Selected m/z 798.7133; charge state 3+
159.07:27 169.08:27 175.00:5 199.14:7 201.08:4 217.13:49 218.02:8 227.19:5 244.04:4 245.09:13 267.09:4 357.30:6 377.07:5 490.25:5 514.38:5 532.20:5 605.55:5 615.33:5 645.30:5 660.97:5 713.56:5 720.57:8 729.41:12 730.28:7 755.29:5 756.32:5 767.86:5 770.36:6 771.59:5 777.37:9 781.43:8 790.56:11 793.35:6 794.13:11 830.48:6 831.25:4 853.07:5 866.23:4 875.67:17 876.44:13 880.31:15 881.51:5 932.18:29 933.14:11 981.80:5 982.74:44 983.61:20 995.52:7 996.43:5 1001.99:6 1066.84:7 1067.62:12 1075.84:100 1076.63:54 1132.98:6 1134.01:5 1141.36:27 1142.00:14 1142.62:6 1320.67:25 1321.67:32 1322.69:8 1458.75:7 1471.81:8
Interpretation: IMWTLYEHPEVDFQDLAMR, 99%
PTMs: none | Molecular formula: C109H160N26O31S2 | Cleavages seen: 13 of 18 | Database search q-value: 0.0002 | Protein's organism: Ruminiclostridium cellulolyticum | Neutral mass: 2393.118 Da | Residues whose order the peaks leave open: P9-V11, F13-D15, A17-M18
Annotated peaks:
159.07 27 imm(W)
169.08 27 unknown
175.00 5 y1
199.14 7 unknown
201.08 4 unknown
217.13 49 a2
218.02 8 unknown
227.19 5 b2-H2O
244.04 4 unknown
245.09 13 b2
267.09 4 unknown
357.30 6 unknown
377.07 5 y3
490.25 5 y4
514.38 5 unknown
532.20 5 b4
605.55 5 unknown
615.33 5 unknown
645.30 5 b5
660.97 5 y11^2
713.56 5 unknown
720.57 8 unknown
729.41 12 y12^2
730.28 7 unknown
755.29 5 unknown
756.32 5 unknown
767.86 5 unknown
770.36 6 unknown
771.59 5 unknown
777.37 9 unknown
781.43 8 unknown
790.56 11 b6-H2O
793.35 6 unknown
794.13 11 y13^2
830.48 6 unknown
831.25 4 unknown
853.07 5 unknown
866.23 4 unknown
875.67 17 y14^2
876.44 13 unknown
880.31 15 y7
881.51 5 y7 13C
932.18 29 y15^2
933.14 11 unknown
981.80 5 unknown
982.74 44 y16^2
983.61 20 unknown
995.52 7 y8
996.43 5 y8 13C
1001.99 6 unknown
1066.84 7 unknown
1067.62 12 unknown
1075.84 100 y17^2
1076.63 54 unknown
1132.98 6 unknown
1134.01 5 unknown
1141.36 27 y18^2
1142.00 14 unknown
1142.62 6 unknown
1320.67 25 y11
1321.67 32 unknown
1322.69 8 unknown
1458.75 7 unknown
1471.81 8 unknown

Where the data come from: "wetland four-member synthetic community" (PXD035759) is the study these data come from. Cell pellets lysed in SDS/DTT buffer at 60 °C, TCA/acetone precipitation, filter-aided sample preparation with Trypsin/LysC digestion; 2D-LC-MS/MS, label-free, on an Orbitrap instrument. The peptides come from proteins digested with trypsin. The mass spectrometer used was LTQ Orbitrap Elite, with HCD as the fragmentation method. Fragments were measured at unit resolution, so match them within 0.5 m/z.